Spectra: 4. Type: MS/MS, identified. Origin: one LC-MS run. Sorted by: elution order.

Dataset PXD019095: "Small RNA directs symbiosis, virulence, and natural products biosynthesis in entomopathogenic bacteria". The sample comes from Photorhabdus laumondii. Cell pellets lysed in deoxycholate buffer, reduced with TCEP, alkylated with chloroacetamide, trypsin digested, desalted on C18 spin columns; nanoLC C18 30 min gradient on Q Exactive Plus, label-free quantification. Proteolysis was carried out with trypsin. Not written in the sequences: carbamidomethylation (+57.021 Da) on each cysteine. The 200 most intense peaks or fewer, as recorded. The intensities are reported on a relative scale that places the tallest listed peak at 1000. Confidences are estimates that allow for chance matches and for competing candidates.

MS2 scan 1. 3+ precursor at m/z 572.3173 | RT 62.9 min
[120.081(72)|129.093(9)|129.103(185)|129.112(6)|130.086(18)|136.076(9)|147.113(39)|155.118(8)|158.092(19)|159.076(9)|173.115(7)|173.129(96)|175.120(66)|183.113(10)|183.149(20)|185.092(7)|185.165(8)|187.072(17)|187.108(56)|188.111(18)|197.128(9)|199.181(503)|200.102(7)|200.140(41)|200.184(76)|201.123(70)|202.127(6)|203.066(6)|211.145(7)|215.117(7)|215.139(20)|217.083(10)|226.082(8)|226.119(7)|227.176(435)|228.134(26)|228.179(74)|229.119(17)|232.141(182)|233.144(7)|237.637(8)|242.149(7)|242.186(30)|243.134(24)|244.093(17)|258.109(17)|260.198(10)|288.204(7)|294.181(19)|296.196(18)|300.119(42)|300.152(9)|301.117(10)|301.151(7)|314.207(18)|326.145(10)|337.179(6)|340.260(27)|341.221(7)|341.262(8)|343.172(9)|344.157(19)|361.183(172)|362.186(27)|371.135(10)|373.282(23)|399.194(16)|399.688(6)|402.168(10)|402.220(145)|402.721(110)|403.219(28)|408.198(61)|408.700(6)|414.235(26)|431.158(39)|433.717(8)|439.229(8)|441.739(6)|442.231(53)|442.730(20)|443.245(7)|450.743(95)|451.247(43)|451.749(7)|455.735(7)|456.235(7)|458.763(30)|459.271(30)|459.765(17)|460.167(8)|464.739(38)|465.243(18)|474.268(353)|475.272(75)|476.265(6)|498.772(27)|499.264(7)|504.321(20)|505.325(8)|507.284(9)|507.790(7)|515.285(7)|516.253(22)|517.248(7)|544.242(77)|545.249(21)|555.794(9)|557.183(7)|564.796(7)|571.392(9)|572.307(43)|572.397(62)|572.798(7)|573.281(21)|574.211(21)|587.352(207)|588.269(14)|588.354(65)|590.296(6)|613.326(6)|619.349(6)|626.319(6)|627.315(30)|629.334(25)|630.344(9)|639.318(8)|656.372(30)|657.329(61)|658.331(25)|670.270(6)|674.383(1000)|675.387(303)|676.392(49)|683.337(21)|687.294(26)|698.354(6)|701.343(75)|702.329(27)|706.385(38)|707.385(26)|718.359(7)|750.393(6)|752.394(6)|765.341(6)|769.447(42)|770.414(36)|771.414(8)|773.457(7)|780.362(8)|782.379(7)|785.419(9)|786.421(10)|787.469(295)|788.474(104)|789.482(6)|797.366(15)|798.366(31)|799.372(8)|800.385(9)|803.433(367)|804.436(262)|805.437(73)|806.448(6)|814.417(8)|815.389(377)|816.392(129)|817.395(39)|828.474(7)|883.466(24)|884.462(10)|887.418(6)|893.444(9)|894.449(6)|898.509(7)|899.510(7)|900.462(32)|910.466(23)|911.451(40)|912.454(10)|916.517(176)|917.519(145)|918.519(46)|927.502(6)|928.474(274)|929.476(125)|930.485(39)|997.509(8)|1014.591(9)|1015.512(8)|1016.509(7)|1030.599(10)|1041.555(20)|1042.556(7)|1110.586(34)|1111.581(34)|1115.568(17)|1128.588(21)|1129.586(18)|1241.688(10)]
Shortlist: {"LKGN[Deamidated]TGENLLSLLEGR": "fairly confident, 95%"}
Modified residues: deamidation on N4
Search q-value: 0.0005
Protein: Small ribosomal subunit protein uS4 (rpsD, Q7MYH4)
Protein's organism: Photorhabdus laumondii
Order not fixed by the main ion series: L1-K2, G3-N4, G6-E7
Fragment annotation: y(1) (175.12); y(2) (232.14); y(3) (361.18); y(4) (474.27); y(4)^2 (237.64); y(5) (587.35); y(5)^2 (294.18); y(6) (674.38); y(7) (787.47); y(9) (1014.59); b(2) (242.19); b(4) (414.24); b(5) (515.29); b(7) (701.34); b(8) (815.39); b(8)^2 (408.20); b(9) (928.47); b(9)^2 (464.74); b(10) (1041.56); b(11) (1128.59); b(11)^2 (564.80); y(1)-NH3 (158.09); y(2)-NH3 (215.12); y(3)-H2O (343.17); y(3)-NH3 (344.16); y(6)-H2O (656.37); b(7)-H2O (683.34); b(8)-NH3 (798.37); b(8)-H2O^2 (399.19); b(8)-NH3^2 (399.69); b(9)-H2O (910.47); b(9)-NH3 (911.45); b(9)-H2O^2 (455.74); b(11)-H2O (1110.59); b(11)-H2O^2 (555.79); internal-TG (159.08); internal-LS-CO (173.13); internal-LS-H2O (183.11); internal-GE (187.07); internal-LL-CO (199.18); internal-NL-CO (200.14); internal-LS (201.12); internal-LE-CO (215.14); internal-N[Deamidated]T (217.08); internal-EN-H2O (226.08); internal-LL (227.18); internal-NL (228.13); internal-LE (243.13); internal-EN (244.09); internal-LLS-H2O (296.20); internal-LEG (300.15); internal-GEN (301.12); internal-KGN[Deamidated] (301.15); internal-LLS (314.21); internal-NLL (341.22); internal-TGEN (402.17); internal-SLLE (443.25); immonium R (129.11); internal-LL-CO+i (200.18); internal-LS+i (202.13); internal-LL+i (228.18); y(2)+i (233.14); y(3)+i (362.19); b(8)^2+i (408.70); b(9)-H2O^2+i (456.24); b(9)^2+i (465.24); y(4)+i (475.27); y(5)+i (588.35); y(6)+i (675.39); y(6)+2i (676.39); y(7)+i (788.47); y(7)+2i (789.48); b(8)-NH3+i (799.37); b(8)+i (816.39); b(8)+2i (817.40); b(9)-NH3+i (912.45); b(9)+i (929.48); b(9)+2i (930.49); b(10)+i (1042.56); b(11)-H2O+i (1111.58); b(11)+i (1129.59)

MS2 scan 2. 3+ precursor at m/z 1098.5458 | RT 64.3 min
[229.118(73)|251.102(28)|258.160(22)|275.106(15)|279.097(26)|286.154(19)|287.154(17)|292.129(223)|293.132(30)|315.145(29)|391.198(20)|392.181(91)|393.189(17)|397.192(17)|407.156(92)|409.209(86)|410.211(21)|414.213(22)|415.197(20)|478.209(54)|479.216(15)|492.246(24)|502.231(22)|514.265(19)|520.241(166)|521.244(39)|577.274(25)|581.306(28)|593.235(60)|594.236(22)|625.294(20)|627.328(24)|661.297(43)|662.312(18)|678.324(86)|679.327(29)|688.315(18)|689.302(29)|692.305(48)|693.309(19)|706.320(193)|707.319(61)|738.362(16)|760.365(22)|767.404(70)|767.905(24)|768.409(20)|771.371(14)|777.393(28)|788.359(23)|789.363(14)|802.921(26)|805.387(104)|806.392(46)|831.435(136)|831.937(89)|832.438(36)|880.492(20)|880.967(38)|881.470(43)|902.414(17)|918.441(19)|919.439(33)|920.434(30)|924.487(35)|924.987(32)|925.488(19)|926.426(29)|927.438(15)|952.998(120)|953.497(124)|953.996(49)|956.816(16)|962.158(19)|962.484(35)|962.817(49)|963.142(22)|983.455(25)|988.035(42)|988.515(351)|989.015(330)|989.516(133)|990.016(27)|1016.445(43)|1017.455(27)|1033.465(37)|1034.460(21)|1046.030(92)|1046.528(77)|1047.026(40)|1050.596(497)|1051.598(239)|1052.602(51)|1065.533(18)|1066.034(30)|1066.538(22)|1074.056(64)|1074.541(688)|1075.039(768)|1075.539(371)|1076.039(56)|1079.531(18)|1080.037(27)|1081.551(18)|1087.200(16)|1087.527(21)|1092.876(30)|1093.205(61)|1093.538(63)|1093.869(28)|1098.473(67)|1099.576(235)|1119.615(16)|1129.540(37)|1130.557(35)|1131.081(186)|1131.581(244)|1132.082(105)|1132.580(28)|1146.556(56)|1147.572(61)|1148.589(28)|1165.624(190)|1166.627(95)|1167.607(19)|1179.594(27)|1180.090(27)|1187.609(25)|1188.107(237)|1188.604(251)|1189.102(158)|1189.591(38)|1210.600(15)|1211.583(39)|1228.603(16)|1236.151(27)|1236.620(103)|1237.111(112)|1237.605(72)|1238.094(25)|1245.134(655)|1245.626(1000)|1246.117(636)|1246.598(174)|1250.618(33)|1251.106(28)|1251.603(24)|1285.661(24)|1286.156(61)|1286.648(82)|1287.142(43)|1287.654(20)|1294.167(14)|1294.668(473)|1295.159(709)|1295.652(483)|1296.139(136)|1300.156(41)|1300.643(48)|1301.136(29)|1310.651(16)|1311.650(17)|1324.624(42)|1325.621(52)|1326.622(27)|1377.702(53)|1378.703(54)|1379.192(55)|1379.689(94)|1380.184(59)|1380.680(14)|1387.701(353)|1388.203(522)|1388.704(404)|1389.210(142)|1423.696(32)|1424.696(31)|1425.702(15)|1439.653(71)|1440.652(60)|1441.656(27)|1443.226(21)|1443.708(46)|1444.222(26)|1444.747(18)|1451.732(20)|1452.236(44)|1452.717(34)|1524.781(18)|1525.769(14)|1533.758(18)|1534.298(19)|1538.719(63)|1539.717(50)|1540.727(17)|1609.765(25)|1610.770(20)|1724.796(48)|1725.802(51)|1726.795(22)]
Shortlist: {"LDYQWVNNIGDAGSVGARPDN[Deamidated]GLLSVGVSYR": "confident, 99%"}
Modified residues: deamidation on N21
Protein: Outer membrane protein A (ompA, A0A6L9JDQ2)
Protein's organism: Photorhabdus laumondii
Order not fixed by the main ion series: L1-D2, A17-R18, P19-D20, G22-L23, S25-V26, G27-R31
Fragment annotation: y(5) (581.31); y(7) (767.40); y(8) (880.49); y(10) (1050.60); y(11) (1165.62); y(13) (1377.70); y(15)^2 (802.92); y(16)^2 (831.44); y(17)^2 (880.97); y(18)^2 (924.49); y(19)^2 (953.00); y(20)^2 (988.52); y(21)^2 (1046.03); y(22)^2 (1074.54); y(23)^2 (1131.08); y(24)^2 (1188.11); y(25)^2 (1245.13); y(26)^2 (1294.67); y(27)^2 (1387.70); y(28)^2 (1451.73); b(2) (229.12); b(3) (392.18); b(4) (520.24); b(5) (706.32); b(6) (805.39); b(7) (919.44); b(8) (1033.47); b(9) (1146.56); y(22)-H2O^2 (1065.53); y(22)-NH3^2 (1066.03); y(24)-NH3^2 (1179.59); y(25)-NH3^2 (1236.62); y(26)-H2O^2 (1285.66); y(26)-NH3^2 (1286.16); y(27)-H2O^2 (1378.70); y(28)-NH3^2 (1443.23); b(4)-H2O (502.23); b(5)-H2O (688.32); b(5)-NH3 (689.30); b(6)-NH3 (788.36); b(7)-NH3 (902.41); b(8)-NH3 (1016.45); b(9)-NH3 (1129.54); a(4) (492.25); a(5) (678.32); a(6) (777.39); prec-NH3^3 (1092.88); internal-SY (251.10); internal-WV-CO (258.16); internal-DY (279.10); internal-WV (286.15); internal-QW-CO (287.15); internal-YQ (292.13); internal-QW (315.15); internal-DYQ (407.16); internal-QWV (414.21); internal-YQW (478.21); internal-YQWV (577.27); internal-DYQW (593.24); internal-YQ+i (293.13); b(3)+i (393.19); internal-YQW+i (479.22); b(4)+i (521.24); internal-DYQW+i (594.24); a(5)+i (679.33); b(5)+i (707.32); y(7)+i (768.41); b(6)-NH3+i (789.36); b(6)+i (806.39); y(16)^2+i (831.94); y(16)^2+2i (832.44); y(17)^2+i (881.47); b(7)+i (920.43); y(18)^2+i (924.99); y(18)^2+2i (925.49); y(19)^2+i (953.50); y(19)^2+2i (954.00); y(20)^2+i (989.02); y(20)^2+2i (989.52); y(20)^2+3i (990.02); b(8)-NH3+i (1017.46); b(8)+i (1034.46); y(21)^2+i (1046.53); y(21)^2+2i (1047.03); y(10)+i (1051.60); y(10)+2i (1052.60); y(22)-NH3^2+i (1066.54); y(22)^2+i (1075.04); y(22)^2+2i (1075.54); y(22)^2+3i (1076.04); prec-NH3^3+i (1093.21); prec-NH3^3+2i (1093.54); prec-NH3^3+3i (1093.87); b(9)-NH3+i (1130.56); y(23)^2+i (1131.58); y(23)^2+2i (1132.08); y(23)^2+3i (1132.58); b(9)+i (1147.57); b(9)+2i (1148.59); y(11)+i (1166.63); y(24)-NH3^2+i (1180.09); y(24)^2+i (1188.60); y(24)^2+2i (1189.10); y(24)^2+3i (1189.59); y(25)-NH3^2+i (1237.11); y(25)-NH3^2+2i (1237.61); y(25)-NH3^2+3i (1238.09); y(25)^2+i (1245.63); y(25)^2+2i (1246.12); y(26)-NH3^2+i (1286.65); y(26)-NH3^2+2i (1287.14); y(26)-NH3^2+3i (1287.65); y(26)^2+i (1295.16); y(26)^2+2i (1295.65); y(26)^2+3i (1296.14); y(27)-H2O^2+i (1379.19); y(27)-H2O^2+2i (1379.69); y(27)-H2O^2+3i (1380.18); y(27)^2+i (1388.20); y(27)^2+2i (1388.70); y(27)^2+3i (1389.21); y(28)-NH3^2+i (1443.71); y(28)-NH3^2+2i (1444.22); y(28)-NH3^2+3i (1444.75); y(28)^2+i (1452.24); y(28)^2+2i (1452.72)

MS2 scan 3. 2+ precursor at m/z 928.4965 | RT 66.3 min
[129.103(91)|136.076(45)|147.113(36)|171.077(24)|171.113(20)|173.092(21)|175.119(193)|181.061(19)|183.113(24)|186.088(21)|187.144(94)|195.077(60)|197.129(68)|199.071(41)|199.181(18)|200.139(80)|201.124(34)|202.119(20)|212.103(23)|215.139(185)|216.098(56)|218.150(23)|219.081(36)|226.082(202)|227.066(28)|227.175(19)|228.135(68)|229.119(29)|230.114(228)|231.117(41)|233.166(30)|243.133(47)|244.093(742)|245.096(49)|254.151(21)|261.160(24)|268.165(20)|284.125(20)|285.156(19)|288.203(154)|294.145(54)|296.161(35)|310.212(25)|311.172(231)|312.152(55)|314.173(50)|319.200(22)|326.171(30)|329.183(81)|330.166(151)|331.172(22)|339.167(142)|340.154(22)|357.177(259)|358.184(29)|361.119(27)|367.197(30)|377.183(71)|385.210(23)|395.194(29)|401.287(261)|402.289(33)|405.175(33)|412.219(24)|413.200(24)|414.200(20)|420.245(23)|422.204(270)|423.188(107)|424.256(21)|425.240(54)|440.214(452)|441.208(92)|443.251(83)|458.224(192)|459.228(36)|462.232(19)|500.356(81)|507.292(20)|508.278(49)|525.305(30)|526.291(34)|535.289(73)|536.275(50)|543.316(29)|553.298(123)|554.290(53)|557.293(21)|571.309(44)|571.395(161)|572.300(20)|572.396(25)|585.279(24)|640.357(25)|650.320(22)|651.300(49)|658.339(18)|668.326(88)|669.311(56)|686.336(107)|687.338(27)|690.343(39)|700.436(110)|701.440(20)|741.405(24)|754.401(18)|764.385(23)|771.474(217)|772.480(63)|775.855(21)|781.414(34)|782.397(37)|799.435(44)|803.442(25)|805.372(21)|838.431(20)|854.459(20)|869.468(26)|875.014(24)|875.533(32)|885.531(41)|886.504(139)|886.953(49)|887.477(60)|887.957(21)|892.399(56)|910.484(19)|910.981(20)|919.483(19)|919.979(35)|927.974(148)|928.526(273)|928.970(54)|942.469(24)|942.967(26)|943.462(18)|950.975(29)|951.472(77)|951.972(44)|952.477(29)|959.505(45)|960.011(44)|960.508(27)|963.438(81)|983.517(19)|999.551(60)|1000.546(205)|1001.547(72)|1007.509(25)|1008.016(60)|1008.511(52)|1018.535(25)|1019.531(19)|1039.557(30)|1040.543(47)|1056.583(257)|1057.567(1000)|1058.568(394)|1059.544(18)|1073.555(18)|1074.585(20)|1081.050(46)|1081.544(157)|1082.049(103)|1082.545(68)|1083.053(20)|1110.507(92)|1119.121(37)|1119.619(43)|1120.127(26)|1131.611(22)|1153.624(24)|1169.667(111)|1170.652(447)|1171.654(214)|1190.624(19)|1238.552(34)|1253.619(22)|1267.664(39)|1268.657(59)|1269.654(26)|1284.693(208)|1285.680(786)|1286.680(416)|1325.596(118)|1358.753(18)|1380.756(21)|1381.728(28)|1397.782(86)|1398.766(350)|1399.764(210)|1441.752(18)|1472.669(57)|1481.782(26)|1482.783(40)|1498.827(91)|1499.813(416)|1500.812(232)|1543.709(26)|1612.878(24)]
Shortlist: {"ENITLDLGNN[Deamidated]AEAVILR": "fairly confident, 90%", "ENITLDLGN[Deamidated]NAEAVILR": "doubtful, 10%"}
The doubt is over which residue is modified.
Modified residues: deamidation on N10
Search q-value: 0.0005
Protein: Transcription termination/antitermination protein NusA (nusA, A0A6L9JKR9)
Protein's organism: Photorhabdus laumondii
Order not fixed by the main ion series: E1-N2
Fragment annotation for the leading candidate: y(1) (175.12); y(2) (288.20); y(3) (401.29); y(4) (500.36); y(5) (571.40); y(6) (700.44); y(7) (771.47); y(8) (886.50); y(9) (1000.55); y(10) (1057.57); y(11) (1170.65); y(12) (1285.68); y(13) (1398.77); y(14) (1499.81); b(2) (244.09); b(3) (357.18); b(4) (458.22); b(5) (571.31); b(6) (686.34); y(8)-NH3 (869.47); y(9)-NH3 (983.52); y(10)-H2O (1039.56); y(10)-NH3 (1040.54); y(11)-NH3 (1153.62); y(12)-H2O (1267.66); y(12)-NH3 (1268.66); y(13)-H2O (1380.76); y(13)-NH3 (1381.73); y(14)-NH3 (1482.78); y(14)-H2O^2 (741.41); b(2)-H2O (226.08); b(2)-NH3 (227.07); b(3)-H2O (339.17); b(3)-NH3 (340.15); b(4)-H2O (440.21); b(5)-H2O (553.30); b(6)-H2O (668.33); b(6)-NH3 (669.31); b(7)-H2O (781.41); b(7)-NH3 (782.40); b(8)-H2O (838.43); a(2) (216.10); a(3) (329.18); a(5) (543.32); a(6) (658.34); prec-H2O^2 (919.48); prec-NH3^2 (919.98); internal-LG (171.11); internal-IT-CO (187.14); internal-IT-H2O (197.13); internal-IL-CO (199.18); internal-NI-CO (200.14); internal-LD-CO (201.12); internal-IT (215.14); internal-IL (227.18); internal-NI (228.14); internal-LD (229.12); internal-LGN (285.16); internal-TLD-H2O (312.15); internal-TLD (330.17); internal-ITLD (443.25); b(2)+i (245.10); internal-TLD+i (331.17); b(3)+i (358.18); y(3)+i (402.29); b(4)+i (459.23); y(5)+i (572.40); b(6)+i (687.34); y(6)+i (701.44); y(7)+i (772.48); y(9)+i (1001.55); y(10)+i (1058.57); y(11)+i (1171.65); y(12)-NH3+i (1269.65); y(12)+i (1286.68); y(13)+i (1399.76); y(14)+i (1500.81)

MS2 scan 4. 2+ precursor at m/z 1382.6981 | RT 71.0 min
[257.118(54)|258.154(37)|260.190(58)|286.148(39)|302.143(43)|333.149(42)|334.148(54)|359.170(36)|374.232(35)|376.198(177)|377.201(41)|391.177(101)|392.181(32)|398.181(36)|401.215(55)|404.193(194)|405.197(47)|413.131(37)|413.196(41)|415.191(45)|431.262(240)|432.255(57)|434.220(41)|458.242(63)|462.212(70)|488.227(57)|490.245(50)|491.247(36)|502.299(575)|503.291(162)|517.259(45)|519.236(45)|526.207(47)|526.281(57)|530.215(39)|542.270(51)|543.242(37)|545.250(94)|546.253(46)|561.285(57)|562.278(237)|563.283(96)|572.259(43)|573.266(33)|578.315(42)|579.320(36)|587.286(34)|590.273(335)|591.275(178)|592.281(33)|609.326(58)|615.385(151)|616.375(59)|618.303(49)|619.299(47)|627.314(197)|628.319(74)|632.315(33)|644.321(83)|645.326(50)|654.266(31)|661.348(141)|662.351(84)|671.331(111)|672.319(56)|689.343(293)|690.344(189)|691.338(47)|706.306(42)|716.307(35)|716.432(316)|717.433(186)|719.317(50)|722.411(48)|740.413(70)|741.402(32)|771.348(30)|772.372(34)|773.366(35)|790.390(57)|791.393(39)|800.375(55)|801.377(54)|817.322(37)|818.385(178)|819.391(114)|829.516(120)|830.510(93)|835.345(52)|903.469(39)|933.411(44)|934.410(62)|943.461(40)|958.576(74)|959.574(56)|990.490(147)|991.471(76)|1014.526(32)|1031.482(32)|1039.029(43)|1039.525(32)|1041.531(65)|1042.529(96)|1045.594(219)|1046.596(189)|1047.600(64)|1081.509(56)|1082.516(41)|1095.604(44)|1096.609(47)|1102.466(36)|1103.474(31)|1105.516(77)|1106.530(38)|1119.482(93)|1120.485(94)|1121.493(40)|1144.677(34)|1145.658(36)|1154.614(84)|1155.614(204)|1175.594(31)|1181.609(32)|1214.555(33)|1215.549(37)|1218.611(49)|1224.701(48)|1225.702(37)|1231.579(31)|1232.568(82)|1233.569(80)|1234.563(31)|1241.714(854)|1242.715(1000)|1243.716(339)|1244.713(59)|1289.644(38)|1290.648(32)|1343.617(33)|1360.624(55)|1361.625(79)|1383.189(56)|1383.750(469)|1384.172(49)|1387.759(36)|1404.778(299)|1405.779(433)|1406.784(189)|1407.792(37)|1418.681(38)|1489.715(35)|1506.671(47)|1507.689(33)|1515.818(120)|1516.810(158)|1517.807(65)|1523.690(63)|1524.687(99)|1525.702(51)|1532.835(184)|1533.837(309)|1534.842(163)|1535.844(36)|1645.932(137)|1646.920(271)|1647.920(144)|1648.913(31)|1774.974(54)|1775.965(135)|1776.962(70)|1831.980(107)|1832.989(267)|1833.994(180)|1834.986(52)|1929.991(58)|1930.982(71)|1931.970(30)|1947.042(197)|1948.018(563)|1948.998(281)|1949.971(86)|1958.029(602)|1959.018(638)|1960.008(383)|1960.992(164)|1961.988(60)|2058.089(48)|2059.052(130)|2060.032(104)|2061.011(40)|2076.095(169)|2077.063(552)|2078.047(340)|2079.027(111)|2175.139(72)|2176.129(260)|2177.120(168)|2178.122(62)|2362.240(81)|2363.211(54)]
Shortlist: {"GAAGFWVEN[Deamidated]GEIQYPVSEITIAGNLK": "fairly confident, 95%"}
Modified residues: deamidation on N9
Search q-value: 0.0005
Protein: Metalloprotease PmbA (pmbA, A0A6L9JWN0)
Protein's organism: Photorhabdus laumondii
Order not fixed by the main ion series: G1-F5, S17-E18, G23-K26
Fragment annotation: y(4) (431.26); y(5) (502.30); y(6) (615.39); y(7) (716.43); y(8) (829.52); y(10) (1045.59); y(11) (1144.68); y(12) (1241.71); y(13) (1404.78); y(14) (1532.84); y(15) (1645.93); y(16) (1774.97); y(17) (1831.98); y(20) (2175.14); b(5) (404.19); b(6) (590.27); b(7) (689.34); b(8) (818.39); b(9) (933.41); b(11) (1119.48); b(12) (1232.57); b(13) (1360.62); b(14) (1523.69); y(12)-NH3 (1224.70); y(13)-NH3 (1387.76); y(14)-NH3 (1515.82); y(18)-NH3 (1929.99); y(19)-NH3 (2059.05); b(6)-H2O (572.26); b(7)-H2O (671.33); b(8)-H2O (800.38); b(11)-NH3 (1102.47); b(12)-H2O (1214.56); b(12)-NH3 (1215.55); b(14)-NH3 (1506.67); a(5) (376.20); a(6) (562.28); a(7) (661.35); a(8) (790.39); internal-GFW (391.18); internal-AGFW (462.21); internal-GFWV (490.25); internal-PVSEI (526.28); a(5)+i (377.20); internal-GFW+i (392.18); b(5)+i (405.20); a(6)+i (563.28); b(6)-H2O+i (573.27); b(6)+i (591.28); b(6)+2i (592.28); a(7)+i (662.35); b(7)+i (690.34); b(7)+2i (691.34); y(7)+i (717.43); a(8)+i (791.39); b(8)-H2O+i (801.38); b(8)+i (819.39); y(8)+i (830.51); y(10)+i (1046.60); y(10)+2i (1047.60); b(11)-NH3+i (1103.47); b(11)+i (1120.49); b(11)+2i (1121.49); y(12)-NH3+i (1225.70); b(12)+i (1233.57); b(12)+2i (1234.56); y(12)+i (1242.72); y(12)+2i (1243.72); y(12)+3i (1244.71); b(13)+i (1361.63); y(13)+i (1405.78); y(13)+2i (1406.78); y(13)+3i (1407.79); b(14)-NH3+i (1507.69); y(14)-NH3+i (1516.81); y(14)-NH3+2i (1517.81); b(14)+i (1524.69); b(14)+2i (1525.70); y(14)+i (1533.84); y(14)+2i (1534.84); y(14)+3i (1535.84); y(18)-NH3+i (1930.98); y(18)-NH3+2i (1931.97); y(19)-NH3+i (2060.03); y(19)-NH3+2i (2061.01)